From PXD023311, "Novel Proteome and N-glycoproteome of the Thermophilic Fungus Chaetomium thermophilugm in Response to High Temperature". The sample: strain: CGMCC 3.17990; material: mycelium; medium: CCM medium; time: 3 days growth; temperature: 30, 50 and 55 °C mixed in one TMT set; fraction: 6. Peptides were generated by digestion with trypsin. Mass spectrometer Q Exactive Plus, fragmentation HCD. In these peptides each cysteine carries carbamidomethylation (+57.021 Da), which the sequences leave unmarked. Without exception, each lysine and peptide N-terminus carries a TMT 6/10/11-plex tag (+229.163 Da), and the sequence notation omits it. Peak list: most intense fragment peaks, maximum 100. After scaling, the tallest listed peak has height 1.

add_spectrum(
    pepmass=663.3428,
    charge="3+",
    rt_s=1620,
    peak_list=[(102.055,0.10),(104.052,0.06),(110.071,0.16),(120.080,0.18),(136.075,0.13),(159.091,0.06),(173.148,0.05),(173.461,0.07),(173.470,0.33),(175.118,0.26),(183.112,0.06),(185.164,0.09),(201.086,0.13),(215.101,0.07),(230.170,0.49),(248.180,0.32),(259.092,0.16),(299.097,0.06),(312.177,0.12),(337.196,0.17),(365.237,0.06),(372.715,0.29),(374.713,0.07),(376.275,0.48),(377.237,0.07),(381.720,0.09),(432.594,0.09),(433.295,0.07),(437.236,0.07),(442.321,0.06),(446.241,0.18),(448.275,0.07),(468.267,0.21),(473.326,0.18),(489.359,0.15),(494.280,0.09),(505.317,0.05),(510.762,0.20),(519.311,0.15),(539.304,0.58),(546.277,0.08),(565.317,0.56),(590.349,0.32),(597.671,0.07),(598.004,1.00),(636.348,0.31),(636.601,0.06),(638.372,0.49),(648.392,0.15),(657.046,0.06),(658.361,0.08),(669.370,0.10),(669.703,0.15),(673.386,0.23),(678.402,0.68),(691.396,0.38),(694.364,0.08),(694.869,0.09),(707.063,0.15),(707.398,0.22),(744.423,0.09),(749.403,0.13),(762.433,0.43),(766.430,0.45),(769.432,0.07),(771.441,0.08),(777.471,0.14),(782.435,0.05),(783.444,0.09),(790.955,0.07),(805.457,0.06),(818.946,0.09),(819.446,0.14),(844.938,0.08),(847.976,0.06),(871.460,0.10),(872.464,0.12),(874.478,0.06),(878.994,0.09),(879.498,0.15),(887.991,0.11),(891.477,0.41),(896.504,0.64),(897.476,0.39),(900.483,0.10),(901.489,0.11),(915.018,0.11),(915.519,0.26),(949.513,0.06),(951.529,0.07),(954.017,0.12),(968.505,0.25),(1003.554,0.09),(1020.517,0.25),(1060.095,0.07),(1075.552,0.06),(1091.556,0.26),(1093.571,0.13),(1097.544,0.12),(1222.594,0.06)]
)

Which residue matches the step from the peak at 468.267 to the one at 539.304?
Taking the difference yields 71.037, in agreement with alanine (A), residue mass 71.037.

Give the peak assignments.
175.118 -> y(1), 312.177 -> y(2), 468.267 -> y(4), 539.304 -> y(5), 638.372 -> y(6), 766.430 -> y(7), 897.476 -> y(8), 968.505 -> y(9), 1097.544 -> y(10), 377.237 -> b(1), 448.275 -> b(2), 519.311 -> b(3), 590.349 -> b(4), 691.396 -> b(5), 762.433 -> b(6), 891.477 -> b(7), 1020.517 -> b(8), 1091.556 -> b(9), 1222.594 -> b(10), 749.403 -> y(7)-NH3, 673.386 -> b(5)-H2O, 744.423 -> b(6)-H2O, 102.055 -> imm(E), 104.052 -> imm(M), 110.071 -> imm(H), 120.080 -> imm(F), 230.170 -> intact tag

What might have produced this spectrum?
FAAATAEEAMQVAGVHR (prob. 99%)
Probable second peptide in the scan: GEIELELTPQGTLAER/3 at m/z 662.36, with 658.361 -> b(4), 771.441 -> b(5), 871.460 -> y(8), 900.483 -> b(6)